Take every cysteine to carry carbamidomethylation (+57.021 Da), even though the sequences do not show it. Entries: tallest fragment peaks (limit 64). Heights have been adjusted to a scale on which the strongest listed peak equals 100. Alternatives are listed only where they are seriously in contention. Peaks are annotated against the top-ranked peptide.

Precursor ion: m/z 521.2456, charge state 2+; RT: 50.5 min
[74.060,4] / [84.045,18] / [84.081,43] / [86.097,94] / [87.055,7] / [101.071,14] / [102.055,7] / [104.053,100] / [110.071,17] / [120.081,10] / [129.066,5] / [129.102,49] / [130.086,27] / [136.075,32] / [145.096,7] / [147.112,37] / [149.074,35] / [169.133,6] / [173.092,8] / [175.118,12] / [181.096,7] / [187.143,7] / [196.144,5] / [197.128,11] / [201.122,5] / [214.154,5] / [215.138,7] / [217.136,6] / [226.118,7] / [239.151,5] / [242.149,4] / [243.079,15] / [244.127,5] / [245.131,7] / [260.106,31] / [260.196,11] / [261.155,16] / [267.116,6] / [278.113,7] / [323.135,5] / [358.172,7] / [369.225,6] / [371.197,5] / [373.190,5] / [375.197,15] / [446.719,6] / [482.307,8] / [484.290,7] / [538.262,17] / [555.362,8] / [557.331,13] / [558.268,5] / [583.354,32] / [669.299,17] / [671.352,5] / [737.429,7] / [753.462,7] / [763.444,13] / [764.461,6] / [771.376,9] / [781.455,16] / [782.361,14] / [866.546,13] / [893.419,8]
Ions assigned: 84.045 [imm(Q-17)]; 84.081 [imm(K-17)]; 86.097 [imm(L/I)]; 87.055 [imm(N)]; 101.071 [imm(Q)]; 104.053 [imm(M)]; 129.102 [y(1)-18]; 130.086 [y(1)-17]; 136.075 [imm(Y)]; 147.112 [y(1)]; 214.154 [int. QL-28]; 217.136 [int. LM-28]; 242.149 [int. QL]; 243.079 [b(2)-17]; 244.127 [y(2)-17]; 245.131 [int. LM]; 260.106 [b(2)]; 261.155 [y(2)]; 278.113 [int. YN]; 358.172 [y(3)-17]; 373.190 [b(3)]; 375.197 [y(3)]; 538.262 [y(4)]; 669.299 [y(5)]; 893.419 [y(7)-17]
Call: MQLMYNNK
Reliability: 99%
PTMs: none
Molecular formula: C44H72N12O13S2
Calculated monoisotopic mass: 1040.4783 Da
Matched intensity: 62%
Cleavages seen: 6 of 7
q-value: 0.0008
Taxon: Mytilus edulis
Precursor neutral mass: 1040.477 Da

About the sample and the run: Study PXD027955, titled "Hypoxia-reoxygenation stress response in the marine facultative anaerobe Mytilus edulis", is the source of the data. Organism of origin: Mytilus edulis. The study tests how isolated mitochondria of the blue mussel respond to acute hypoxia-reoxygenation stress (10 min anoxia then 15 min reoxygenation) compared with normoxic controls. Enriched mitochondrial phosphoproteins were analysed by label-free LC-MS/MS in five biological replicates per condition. Sample conditions: material: digestive gland mitochondria; extract: phosphoprotein enrichment; treatment: normoxic control. The enzyme used for digestion was trypsin. Acquisition was done on Q Exactive.